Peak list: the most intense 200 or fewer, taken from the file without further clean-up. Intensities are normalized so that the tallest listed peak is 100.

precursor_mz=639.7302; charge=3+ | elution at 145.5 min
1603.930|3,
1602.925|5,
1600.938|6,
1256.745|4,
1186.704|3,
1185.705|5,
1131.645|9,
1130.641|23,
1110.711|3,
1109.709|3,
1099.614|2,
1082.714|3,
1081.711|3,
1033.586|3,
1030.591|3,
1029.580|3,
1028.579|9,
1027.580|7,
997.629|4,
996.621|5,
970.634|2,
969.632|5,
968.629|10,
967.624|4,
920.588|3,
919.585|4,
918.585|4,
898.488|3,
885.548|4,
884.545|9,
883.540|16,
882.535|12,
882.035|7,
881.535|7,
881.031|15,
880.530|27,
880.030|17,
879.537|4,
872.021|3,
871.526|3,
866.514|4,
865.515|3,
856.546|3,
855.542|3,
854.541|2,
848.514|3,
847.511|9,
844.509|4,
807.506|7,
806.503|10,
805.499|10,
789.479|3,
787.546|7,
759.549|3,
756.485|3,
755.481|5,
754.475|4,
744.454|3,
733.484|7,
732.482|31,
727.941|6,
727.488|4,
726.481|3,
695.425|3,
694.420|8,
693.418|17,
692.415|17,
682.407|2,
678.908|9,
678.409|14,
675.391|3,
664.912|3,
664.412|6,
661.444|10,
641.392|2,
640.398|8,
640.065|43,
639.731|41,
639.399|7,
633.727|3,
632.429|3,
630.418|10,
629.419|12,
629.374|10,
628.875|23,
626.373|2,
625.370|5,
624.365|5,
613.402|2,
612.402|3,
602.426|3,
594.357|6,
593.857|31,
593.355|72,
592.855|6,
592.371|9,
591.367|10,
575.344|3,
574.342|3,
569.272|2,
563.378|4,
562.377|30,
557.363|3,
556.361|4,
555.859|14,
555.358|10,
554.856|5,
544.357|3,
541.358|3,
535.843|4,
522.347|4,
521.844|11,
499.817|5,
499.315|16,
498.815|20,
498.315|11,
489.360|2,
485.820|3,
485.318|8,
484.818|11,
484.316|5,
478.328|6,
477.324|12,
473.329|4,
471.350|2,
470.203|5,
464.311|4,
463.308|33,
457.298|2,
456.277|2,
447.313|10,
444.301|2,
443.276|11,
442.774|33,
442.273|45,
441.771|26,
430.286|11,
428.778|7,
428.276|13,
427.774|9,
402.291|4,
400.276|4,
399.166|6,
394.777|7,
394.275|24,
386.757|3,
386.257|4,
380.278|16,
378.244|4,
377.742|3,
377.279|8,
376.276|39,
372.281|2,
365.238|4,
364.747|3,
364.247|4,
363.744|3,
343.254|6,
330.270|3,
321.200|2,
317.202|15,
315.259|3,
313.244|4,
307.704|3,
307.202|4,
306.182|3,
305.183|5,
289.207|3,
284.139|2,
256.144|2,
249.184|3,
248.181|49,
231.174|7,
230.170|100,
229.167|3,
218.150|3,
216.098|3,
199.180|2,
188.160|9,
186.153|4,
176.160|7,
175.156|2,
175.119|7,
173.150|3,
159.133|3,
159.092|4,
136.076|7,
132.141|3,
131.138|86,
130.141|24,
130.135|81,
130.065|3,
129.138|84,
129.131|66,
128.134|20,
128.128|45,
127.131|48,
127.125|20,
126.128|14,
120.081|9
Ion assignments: [(376.276, "y1+ +K[TMT6plex]"), (463.308, "y2+ +S"), (562.377, "y3+ +V"), (661.444, "y4+ +V"), (732.482, "y5+ +A"), (847.511, "y6+ +D"), (1033.586, "y7+ +W"), (1130.641, "y8+ +P"), (744.454, "y9++ +K[TMT6plex]"), (317.202, "b1+ +[TMT6plex]-S"), (430.286, "b2+ +L"), (787.546, "b3+ +K[TMT6plex]"), (394.275, "b3++"), (535.843, "b5++ +PW"), (1185.705, "b6+ +D"), (593.355, "b6++"), (1256.745, "b7+ +A"), (628.875, "b7++"), (678.409, "b8++ +V"), (727.941, "b9++ +V"), (289.207, "a1+"), (402.291, "a2+"), (759.549, "a3+"), (633.727, "prec-H2O+++"), (639.731, "prec+++"), (399.166, "int. PWD"), (470.203, "int. PWDA"), (569.272, "int. PWDAV"), (159.092, "imm. W"), (230.170, "cleaved tag"), (126.128, "reporter"), (127.125, "reporter"), (127.131, "reporter"), (128.128, "reporter"), (128.134, "reporter"), (129.131, "reporter"), (129.138, "reporter"), (130.135, "reporter"), (130.141, "reporter"), (131.138, "reporter"), (132.141, "reporter iso1"), (231.174, "cleaved tag iso1"), (377.279, "y1+ iso1"), (394.777, "b3++ iso1"), (464.311, "y2+ iso1"), (563.378, "y3+ iso1"), (593.857, "b6++ iso1"), (594.357, "b6++ iso2"), (629.374, "b7++ iso1"), (640.065, "prec+++ iso1"), (640.398, "prec+++ iso2"), (678.908, "b8++ iso1"), (733.484, "y5+ iso1"), (848.514, "y6+ iso1"), (1131.645, "y8+ iso1"), (1186.704, "b6+ iso1")]
Best hit: [TMT6plex]-SLK[TMT6plex]PWDAVVSK[TMT6plex]
ID confidence: very high, 99%
Competing matches: n/a
Modified residues: a TMT 6/10/11-plex tag on the N-terminus, a TMT 6/10/11-plex tag on K3 and a TMT 6/10/11-plex tag on K11 | Monoisotopic mass: 1916.1704 Da | Cleavages seen: 10 of 10 | Protein: Sodium-dependent phosphate transport protein 2B (SLC34A2, O95436) | Residues: 599-609 | Measured neutral mass: 1916.169 Da | Residues whose order the peaks leave open: none

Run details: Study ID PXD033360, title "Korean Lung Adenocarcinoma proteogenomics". The sample was sourced from Homo sapiens. Sample details: material: lung tissue; clinical group: never-smoker lung adenocarcinoma without EGFR or ALK alteration; extract: tryptic peptides, high-pH reversed-phase fraction, global proteome; fraction: 1. The protease used was trypsin. For these measurements the instrument was Q Exactive and fragmentation was done by HCD.